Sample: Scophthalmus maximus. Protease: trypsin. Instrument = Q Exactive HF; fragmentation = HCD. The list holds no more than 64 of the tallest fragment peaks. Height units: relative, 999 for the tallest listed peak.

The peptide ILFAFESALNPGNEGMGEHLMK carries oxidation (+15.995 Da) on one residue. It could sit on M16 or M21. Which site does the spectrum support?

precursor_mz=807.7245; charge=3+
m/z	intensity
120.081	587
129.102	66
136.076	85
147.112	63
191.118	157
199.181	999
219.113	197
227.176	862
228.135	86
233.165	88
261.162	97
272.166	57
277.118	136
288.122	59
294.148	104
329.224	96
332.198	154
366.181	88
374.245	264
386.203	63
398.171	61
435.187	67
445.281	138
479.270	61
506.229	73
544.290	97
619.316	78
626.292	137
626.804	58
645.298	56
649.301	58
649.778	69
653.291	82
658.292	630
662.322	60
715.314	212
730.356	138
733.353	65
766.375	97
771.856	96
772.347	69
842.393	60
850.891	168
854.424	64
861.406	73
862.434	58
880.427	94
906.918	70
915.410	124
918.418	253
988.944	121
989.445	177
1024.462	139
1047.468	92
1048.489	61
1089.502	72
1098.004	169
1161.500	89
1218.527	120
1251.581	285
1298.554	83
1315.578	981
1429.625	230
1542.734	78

The modification is located at M21, i.e. ILFAFESALNPGNEGMGEHLM(ox)K. The fragment evidence, y2 at 294.148, y4 at 544.290 and y6 at 730.356, agrees with M21 but not with M16.

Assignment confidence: very strong
Fragment matches: 120.081 = F immonium | 129.102 = y1-H2O | 147.112 = y1 | 191.118 = internal FA-CO | 199.181 = a2 | 219.113 = internal FA | 227.176 = b2 | 228.135 = internal LN | 233.165 = internal LF-CO | 261.162 = internal LF | 277.118 = y2-NH3 | 288.122 = internal ESA | 294.148 = y2 | 332.198 = internal LFA | 366.181 = internal FAF | 374.245 = b3 | 386.203 = internal SALN | 398.171 = internal PGNE | 435.187 = internal AFES | 445.281 = b4 | 544.290 = y4 | 626.292 = y12-CH4SO²⁺ | 649.778 = y12-NH3²⁺ | 658.292 = y12²⁺ | 715.314 = y13²⁺ | 730.356 = y6 | 771.856 = y14²⁺ | 850.891 = y16²⁺ | 854.424 = y8-CH4SO | 861.406 = y7 | 915.410 = y17²⁺ | 918.418 = y8 | 988.944 = y18²⁺ | 989.445 = y18²⁺ isotope | 1024.462 = y19²⁺ | 1047.468 = y9 | 1098.004 = y20²⁺ | 1161.500 = y10 | 1218.527 = y11 | 1251.581 = y12-CH4SO | 1298.554 = y12-NH3 | 1315.578 = y12 | 1429.625 = y13